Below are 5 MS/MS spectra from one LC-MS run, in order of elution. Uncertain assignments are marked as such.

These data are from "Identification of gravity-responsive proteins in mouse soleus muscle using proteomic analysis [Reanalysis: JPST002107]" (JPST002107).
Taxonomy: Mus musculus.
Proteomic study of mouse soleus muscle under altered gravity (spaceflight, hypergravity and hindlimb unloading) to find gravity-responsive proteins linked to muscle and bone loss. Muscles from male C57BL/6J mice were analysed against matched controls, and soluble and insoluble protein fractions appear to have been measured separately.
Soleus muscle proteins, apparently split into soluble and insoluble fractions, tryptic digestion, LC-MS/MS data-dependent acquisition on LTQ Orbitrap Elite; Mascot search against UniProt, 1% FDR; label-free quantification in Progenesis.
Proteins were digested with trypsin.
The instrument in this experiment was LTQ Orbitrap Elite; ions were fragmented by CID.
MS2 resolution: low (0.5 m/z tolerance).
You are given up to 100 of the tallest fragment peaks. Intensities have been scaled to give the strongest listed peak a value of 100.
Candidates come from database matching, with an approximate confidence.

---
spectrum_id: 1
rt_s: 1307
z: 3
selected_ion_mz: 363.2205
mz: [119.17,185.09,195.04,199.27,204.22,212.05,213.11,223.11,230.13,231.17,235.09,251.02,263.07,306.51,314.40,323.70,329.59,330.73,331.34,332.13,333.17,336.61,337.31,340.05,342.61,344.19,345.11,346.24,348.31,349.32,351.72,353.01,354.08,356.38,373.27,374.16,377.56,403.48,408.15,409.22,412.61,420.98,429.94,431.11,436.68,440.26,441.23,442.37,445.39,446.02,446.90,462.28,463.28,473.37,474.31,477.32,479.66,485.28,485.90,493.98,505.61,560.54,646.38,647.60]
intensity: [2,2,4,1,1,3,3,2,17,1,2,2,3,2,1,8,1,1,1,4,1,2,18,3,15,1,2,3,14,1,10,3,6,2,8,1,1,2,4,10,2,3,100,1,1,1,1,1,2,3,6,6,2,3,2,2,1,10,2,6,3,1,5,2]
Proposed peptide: TQLVSNLK(+57.02)K (confidence 55%); alternatively TQLVSNLKK(+57.02) (confidence 15%); alternatively other (confidence 30%)
Localization is not certain.
Explained peaks, taking the likeliest candidate:
332.13,y2 +K(+57.02)K
646.38,y5 +SNL
323.70,y5²⁺
373.27,y6²⁺ +V
429.94,y7²⁺ +L
493.98,y8²⁺ +Q
230.13,b2 +TQ
212.05,b2-H2O
485.28,y8-NH3²⁺ or y8-H2O²⁺

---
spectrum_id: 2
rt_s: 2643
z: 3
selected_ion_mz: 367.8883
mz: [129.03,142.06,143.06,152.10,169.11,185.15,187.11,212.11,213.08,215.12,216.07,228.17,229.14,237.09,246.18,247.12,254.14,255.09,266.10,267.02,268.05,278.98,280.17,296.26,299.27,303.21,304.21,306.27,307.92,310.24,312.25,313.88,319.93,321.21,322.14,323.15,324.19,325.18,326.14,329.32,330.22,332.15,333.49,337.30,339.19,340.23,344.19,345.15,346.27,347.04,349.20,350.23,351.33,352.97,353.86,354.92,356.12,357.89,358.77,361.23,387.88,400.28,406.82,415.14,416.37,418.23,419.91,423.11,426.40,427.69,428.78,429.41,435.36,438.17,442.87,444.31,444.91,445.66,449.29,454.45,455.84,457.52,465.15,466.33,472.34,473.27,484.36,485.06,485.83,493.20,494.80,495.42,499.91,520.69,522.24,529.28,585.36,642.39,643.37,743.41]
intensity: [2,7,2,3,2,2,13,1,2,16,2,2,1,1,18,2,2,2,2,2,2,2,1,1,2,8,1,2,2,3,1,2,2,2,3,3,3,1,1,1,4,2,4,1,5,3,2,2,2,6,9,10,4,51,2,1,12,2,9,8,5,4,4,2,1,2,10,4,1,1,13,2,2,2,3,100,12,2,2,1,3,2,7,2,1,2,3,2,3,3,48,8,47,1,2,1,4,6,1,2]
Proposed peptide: unassigned

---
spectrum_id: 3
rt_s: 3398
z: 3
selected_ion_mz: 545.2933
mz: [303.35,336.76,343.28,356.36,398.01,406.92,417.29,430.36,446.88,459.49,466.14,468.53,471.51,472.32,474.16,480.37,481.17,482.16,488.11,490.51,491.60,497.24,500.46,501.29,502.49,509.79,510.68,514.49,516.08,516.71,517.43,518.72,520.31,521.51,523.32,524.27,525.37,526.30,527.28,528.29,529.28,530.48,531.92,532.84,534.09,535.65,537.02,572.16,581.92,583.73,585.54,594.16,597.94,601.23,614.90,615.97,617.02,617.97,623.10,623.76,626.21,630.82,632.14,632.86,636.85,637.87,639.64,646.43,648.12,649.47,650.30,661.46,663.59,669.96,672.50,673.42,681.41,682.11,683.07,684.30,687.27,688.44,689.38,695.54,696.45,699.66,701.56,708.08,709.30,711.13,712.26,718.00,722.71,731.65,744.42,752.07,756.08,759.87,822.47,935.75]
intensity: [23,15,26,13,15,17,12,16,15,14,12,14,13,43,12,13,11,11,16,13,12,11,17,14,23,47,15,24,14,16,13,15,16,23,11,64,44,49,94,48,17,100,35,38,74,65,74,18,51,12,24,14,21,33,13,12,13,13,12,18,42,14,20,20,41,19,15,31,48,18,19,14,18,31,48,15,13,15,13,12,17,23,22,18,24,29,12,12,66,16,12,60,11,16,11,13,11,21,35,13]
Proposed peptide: (+57.02)-AALSHDGILNLEAPR (confidence 70%); alternatively other (confidence 30%)
Explained peaks:
343.28,y3 +APR
472.32,y4 +E
406.92,y7²⁺ +LNL
617.97,y11²⁺
661.46,y12²⁺ +S
718.00,y13²⁺ +L
709.30,b7
822.47,b8 +I
468.53,b9²⁺ +L
581.92,b11²⁺ +NL
646.43,b12²⁺ +E
682.11,b13²⁺ +A

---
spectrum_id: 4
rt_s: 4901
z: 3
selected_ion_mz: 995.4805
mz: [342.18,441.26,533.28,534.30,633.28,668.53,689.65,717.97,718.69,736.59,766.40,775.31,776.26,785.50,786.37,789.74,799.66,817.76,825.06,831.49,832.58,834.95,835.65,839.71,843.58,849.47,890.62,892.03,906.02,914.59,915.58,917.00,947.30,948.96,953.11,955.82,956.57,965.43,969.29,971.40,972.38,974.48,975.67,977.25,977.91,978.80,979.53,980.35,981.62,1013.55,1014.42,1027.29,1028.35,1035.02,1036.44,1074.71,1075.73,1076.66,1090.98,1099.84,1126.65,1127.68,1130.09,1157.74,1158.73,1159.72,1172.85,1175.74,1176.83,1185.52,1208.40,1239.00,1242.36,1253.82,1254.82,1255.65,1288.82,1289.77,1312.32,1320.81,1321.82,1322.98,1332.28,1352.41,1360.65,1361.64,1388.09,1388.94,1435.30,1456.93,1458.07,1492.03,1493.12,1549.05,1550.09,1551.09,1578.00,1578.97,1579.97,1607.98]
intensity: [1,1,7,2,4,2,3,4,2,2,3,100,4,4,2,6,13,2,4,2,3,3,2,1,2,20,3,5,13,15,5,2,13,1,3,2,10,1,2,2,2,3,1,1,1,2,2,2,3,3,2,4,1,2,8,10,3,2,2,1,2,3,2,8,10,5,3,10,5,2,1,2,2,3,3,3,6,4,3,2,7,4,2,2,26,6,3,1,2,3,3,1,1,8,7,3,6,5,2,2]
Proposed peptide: AGHPFM(+57.02)WNEHLGYVLTC(+57.02)PSNLGTGLR (confidence 30%); alternatively AGHPFMWNEH(+57.02)LGYVLTC(+57.02)PSNLGTGLR (confidence 15%); alternatively AGHPFMWNE(+57.02)HLGYVLTC(+57.02)PSNLGTGLR (confidence 15%); alternatively (+57.02)-AGHPFMWNEHLGYVLTC(+57.02)PSNLGTGLR (confidence 10%); alternatively other (confidence 30%)
Localization is not certain.
Explained peaks, taking the likeliest candidate:
914.59,y9
1074.71,y10 +C(+57.02)
1175.74,y11 +T
1288.82,y12 +L
1127.68,b9
1036.44,b17²⁺
1320.81,b23²⁺
1157.74,y11-H2O
1158.73,y11-NH3
981.62,b8-NH3
799.66,b13²⁺ or y8-H2O
1360.65,y23²⁺ or b11-NH3
915.58,y9+i
1075.73,y10+i
1159.72,y11-NH3+i
1176.83,y11+i
1289.77,y12+i

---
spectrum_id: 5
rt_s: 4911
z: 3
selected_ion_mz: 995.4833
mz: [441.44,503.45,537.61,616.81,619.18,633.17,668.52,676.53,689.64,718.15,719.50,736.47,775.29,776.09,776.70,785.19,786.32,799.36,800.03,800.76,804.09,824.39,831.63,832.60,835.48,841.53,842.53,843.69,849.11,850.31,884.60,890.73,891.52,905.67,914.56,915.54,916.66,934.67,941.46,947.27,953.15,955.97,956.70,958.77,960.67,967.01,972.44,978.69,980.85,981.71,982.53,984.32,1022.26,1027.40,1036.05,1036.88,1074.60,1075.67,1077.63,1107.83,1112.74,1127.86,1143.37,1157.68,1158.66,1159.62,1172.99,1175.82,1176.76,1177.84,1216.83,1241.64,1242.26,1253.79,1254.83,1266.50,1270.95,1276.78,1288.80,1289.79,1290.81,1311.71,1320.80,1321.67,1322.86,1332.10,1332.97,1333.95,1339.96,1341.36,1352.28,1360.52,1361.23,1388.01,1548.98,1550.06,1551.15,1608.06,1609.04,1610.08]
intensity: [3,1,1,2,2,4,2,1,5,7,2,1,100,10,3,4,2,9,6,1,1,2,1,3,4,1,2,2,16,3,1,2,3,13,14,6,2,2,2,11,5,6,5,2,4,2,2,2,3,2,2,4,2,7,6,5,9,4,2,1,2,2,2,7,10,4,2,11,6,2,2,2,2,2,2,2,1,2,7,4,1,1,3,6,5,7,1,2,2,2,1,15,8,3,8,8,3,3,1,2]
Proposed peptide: AGHPFMWNEH(+57.02)LGYVLTC(+57.02)PSNLGTGLR (confidence 40%); alternatively AGHPFMWNE(+57.02)HLGYVLTC(+57.02)PSNLGTGLR (confidence 20%); alternatively AGHPFM(+57.02)WNEHLGYVLTC(+57.02)PSNLGTGLR (confidence 10%); alternatively other (confidence 30%)
Localization is not certain.
Explained peaks, taking the likeliest candidate:
914.56,y9
1074.60,y10 +C(+57.02)
1175.82,y11 +T
1288.80,y12 +L
1388.01,y13 +V
1608.06,y15 +GY
1360.52,y23²⁺
849.11,b14²⁺
905.67,b15²⁺ +L
955.97,b16²⁺ +T
1036.05,b17²⁺ +C(+57.02)
1241.64,b21²⁺
1320.80,b23²⁺ +GT
1157.68,y11-H2O
1158.66,y11-NH3
799.36,b13²⁺ or a7
947.27,b16-H2O²⁺ or y24-H2O³⁺
915.54,y9+i
1075.67,y10+i
1159.62,y11-NH3+i
1176.76,y11+i
1289.79,y12+i
1609.04,y15+i